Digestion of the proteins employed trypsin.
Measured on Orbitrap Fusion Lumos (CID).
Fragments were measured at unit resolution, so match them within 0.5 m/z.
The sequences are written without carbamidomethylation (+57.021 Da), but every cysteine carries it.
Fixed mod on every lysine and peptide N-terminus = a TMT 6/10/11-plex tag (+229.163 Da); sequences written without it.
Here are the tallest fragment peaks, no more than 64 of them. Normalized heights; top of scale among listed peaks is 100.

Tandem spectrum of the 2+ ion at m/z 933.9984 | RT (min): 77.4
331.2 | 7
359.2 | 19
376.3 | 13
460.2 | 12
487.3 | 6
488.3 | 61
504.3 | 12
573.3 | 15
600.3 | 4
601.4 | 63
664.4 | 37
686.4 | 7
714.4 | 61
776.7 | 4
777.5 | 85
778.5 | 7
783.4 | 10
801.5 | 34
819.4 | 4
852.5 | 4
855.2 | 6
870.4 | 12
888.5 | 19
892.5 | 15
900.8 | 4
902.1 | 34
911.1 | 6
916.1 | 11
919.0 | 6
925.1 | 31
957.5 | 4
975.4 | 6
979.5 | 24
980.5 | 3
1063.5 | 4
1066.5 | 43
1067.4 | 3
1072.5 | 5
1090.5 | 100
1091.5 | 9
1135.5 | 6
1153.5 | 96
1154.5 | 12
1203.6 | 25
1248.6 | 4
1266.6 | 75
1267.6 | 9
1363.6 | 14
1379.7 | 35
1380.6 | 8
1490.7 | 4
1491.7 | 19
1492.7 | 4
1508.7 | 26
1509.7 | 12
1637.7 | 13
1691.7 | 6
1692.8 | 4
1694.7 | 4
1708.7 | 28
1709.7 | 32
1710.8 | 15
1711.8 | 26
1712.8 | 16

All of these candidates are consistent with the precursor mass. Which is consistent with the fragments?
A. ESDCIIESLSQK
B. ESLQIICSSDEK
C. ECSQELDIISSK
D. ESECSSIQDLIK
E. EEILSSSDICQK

E, EEILSSSDICQK.

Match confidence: confident, 99%
Peaks accounted for: 331.2 (a1+), 359.2 (b1+), 376.3 (y1+), 460.2 (a2+), 487.3 (y2-NH3+), 488.3 (b2+), 504.3 (y2+), 573.3 (a3+), 601.4 (b3+), 664.4 (y3+), 686.4 (a4+), 714.4 (b4+), 777.5 (y4+), 778.5 (y4+ M+1), 783.4 (b5-H2O+), 801.5 (b5+), 870.4 (b6-H2O+), 888.5 (b6+), 892.5 (y5+), 925.1 (precursor-H2O++), 957.5 (b7-H2O+), 975.4 (b7+), 979.5 (y6+), 980.5 (y6+ M+1), 1066.5 (y7+), 1067.4 (y7+ M+1), 1072.5 (b8-H2O+), 1090.5 (b8+), 1091.5 (b8+ M+1), 1135.5 (y8-H2O+), 1153.5 (y8+), 1154.5 (y8+ M+1), 1203.6 (b9+), 1248.6 (y9-H2O+), 1266.6 (y9+), 1267.6 (y9+ M+1), 1363.6 (b10+), 1379.7 (y10+), 1380.6 (y10+ M+1), 1490.7 (y11-H2O+), 1491.7 (b11+), 1492.7 (b11+ M+1), 1508.7 (y11+), 1509.7 (y11+ M+1)